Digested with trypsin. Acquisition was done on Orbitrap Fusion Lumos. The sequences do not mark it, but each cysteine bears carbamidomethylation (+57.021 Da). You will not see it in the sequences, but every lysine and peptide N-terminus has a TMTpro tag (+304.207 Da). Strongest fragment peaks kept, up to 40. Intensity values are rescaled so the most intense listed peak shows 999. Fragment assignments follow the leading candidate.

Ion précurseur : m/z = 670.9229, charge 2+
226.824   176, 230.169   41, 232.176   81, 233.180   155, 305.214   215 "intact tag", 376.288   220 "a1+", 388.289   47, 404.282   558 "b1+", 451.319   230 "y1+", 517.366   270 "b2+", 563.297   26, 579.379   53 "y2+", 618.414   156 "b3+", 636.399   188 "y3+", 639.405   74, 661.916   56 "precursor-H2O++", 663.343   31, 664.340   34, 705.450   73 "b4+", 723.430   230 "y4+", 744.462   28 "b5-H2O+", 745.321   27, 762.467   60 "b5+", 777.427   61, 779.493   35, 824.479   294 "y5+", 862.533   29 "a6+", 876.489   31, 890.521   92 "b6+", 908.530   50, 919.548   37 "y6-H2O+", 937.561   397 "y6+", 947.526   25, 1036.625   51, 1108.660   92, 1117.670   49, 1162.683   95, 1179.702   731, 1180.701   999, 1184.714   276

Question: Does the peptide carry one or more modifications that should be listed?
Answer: Modifications to report: none.

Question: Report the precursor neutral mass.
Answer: Neutral mass = 2 × (m/z − 1.00728) = 1339.831 Da.

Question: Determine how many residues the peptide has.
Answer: 7 residues.

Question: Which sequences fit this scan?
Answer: {"VLTSGQK": "99%"}

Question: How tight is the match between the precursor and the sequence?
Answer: Error -0.6 ppm vs. calculated m/z 670.9233.